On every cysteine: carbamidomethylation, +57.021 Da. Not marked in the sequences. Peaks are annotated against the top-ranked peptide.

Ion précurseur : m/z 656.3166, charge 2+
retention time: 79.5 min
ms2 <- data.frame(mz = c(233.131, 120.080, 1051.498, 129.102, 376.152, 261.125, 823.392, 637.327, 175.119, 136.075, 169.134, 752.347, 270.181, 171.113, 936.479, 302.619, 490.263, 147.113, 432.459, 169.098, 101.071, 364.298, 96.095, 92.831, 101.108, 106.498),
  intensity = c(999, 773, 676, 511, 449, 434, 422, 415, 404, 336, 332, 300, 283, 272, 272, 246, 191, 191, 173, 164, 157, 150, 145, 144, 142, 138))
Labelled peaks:
120.08	F immonium
175.12	y(1)
233.13	a(2)
261.13	b(2)
376.15	b(3)
490.26	y(4)
637.33	y(5)
752.35	y(6)
823.39	y(7)
936.48	y(8)
1051.50	y(9)
Leading candidate: M(ox)LDLADFISDR (firm)
Elemental formula: C56H90N14O20S
Calculated mass: 1310.6177 Da
Error: +0.8 ppm
Explained intensity: 61%
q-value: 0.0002
From protein: serine--tRNA ligase (ASPBRDRAFT_184768, A0A1L9UAU1)
Protein positions: 1-11
Residues the ladder does not order: M1-L2, I8-D10

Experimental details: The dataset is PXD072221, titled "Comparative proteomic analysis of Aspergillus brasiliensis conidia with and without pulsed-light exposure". Derived from Aspergillus brasiliensis CBS 101740. Conditions of this sample: strain: CBS 101740; material: conidia; treatment: pulsed light; dose: 1.24 J/cm2. The protease here was trypsin. Acquisition instrument: Q Exactive HF.